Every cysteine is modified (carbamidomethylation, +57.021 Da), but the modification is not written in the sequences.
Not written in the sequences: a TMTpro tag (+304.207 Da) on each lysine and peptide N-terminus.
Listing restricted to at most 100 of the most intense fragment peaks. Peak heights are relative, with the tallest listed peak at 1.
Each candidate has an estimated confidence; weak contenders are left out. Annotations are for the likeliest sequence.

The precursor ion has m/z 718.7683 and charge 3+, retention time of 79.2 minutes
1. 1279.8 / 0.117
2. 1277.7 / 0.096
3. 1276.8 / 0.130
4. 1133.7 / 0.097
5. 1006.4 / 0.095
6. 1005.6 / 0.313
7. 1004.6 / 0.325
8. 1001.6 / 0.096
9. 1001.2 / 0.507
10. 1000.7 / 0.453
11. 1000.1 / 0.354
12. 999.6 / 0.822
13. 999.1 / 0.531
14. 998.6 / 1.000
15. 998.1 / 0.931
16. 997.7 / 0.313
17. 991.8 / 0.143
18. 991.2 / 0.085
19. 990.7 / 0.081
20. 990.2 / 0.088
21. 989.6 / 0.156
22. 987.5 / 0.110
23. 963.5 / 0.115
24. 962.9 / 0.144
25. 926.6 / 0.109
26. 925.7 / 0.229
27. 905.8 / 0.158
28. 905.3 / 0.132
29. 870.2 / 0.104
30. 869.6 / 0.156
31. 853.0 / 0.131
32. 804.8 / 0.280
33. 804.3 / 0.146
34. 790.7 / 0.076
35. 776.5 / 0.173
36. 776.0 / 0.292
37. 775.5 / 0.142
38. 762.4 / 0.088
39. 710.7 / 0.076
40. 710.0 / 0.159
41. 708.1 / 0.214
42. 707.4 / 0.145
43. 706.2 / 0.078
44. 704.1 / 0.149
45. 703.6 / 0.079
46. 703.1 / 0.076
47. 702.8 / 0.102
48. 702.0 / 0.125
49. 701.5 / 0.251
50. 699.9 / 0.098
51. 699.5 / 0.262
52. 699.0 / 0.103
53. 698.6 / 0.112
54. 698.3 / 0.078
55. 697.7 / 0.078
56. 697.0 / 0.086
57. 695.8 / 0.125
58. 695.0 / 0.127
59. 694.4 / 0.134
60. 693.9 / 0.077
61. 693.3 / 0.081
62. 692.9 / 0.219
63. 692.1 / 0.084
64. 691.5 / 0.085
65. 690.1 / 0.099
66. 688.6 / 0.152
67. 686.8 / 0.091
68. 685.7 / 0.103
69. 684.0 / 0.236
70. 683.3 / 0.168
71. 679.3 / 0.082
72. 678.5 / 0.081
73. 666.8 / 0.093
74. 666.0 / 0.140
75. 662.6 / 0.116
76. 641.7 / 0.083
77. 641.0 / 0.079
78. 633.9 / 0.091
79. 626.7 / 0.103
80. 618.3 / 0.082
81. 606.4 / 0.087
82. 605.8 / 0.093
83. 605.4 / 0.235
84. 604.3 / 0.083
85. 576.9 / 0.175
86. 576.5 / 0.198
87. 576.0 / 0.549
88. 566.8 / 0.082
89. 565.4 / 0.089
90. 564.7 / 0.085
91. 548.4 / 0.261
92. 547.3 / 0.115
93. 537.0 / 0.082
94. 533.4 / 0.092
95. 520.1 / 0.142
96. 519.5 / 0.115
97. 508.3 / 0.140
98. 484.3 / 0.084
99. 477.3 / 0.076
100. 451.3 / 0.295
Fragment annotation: 451.3 is y1, 548.4 is y2, 605.4 is y3, 576.0 is y5(2+), 804.8 is y10(2+), 547.3 is b2, 604.3 is b3, 790.7 is b5, 1004.6 is b7, 775.5 is b9(2+)
ID: LEGGEVDLKGPK (confidence 90%)
Formula: C78[13C]21H167N17[15N]6O28
Calculated monoisotopic mass: 2153.2878 Da
Cleavages seen: 7 of 11
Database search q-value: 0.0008
From protein: Neuroblast differentiation-associated protein AHNAK (AHNAK, Q09666)
Residues: 4937-4948
Precursor neutral mass: 2153.283 Da

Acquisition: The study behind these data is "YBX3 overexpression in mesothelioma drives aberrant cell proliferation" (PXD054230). Taxonomy: Homo sapiens. The study examines changes in RNA-binding proteins in malignant pleural mesothelioma using orthogonal organic phase separation (OOPS). Interfaces (RNA-bound proteins) and inputs (total proteome) of three patient-derived mesothelioma cell lines and healthy primary control cells grown under standard conditions were TMT-multiplexed and analysed, with each deposited result covering all cell lines. The digest was prepared with trypsin. Fragment spectra were generated by CID and measured on Orbitrap Fusion Lumos. Fragments were measured at unit resolution, so match them within 0.5 m/z.